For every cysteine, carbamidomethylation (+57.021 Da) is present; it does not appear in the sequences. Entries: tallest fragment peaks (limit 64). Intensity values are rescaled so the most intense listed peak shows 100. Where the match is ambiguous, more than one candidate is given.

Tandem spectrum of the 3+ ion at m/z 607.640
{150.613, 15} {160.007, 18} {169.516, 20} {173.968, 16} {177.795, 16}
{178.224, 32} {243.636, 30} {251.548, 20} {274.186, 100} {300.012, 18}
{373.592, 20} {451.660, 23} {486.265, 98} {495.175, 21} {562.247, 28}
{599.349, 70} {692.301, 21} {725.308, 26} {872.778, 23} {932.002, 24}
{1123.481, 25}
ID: [Gln->pyro-Glu]-QFWAHAVENGVLPDVR
Posterior probability: 90%
Could also be: nothing close
Calculated mass: 1819.9006 Da
Explained intensity: 53%
Bond coverage: 4 of 15
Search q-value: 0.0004
Protein: Probable malate:quinone oxidoreductase (mqo, A0QVL2)
Location: 97-112
Taxon: Mycolicibacterium smegmatis
Neutral mass: 1819.898 Da
Identified fragments:
243.636 → y4²⁺
274.186 → y2
486.265 → y4
562.247 → b10²⁺
599.349 → y5
1123.481 → b10

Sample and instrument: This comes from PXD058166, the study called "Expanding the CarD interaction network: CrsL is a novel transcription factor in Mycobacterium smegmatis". Taxonomy: Mycolicibacterium smegmatis. Cleavage enzyme: trypsin. Instrument = Orbitrap Fusion Lumos; fragmentation = HCD.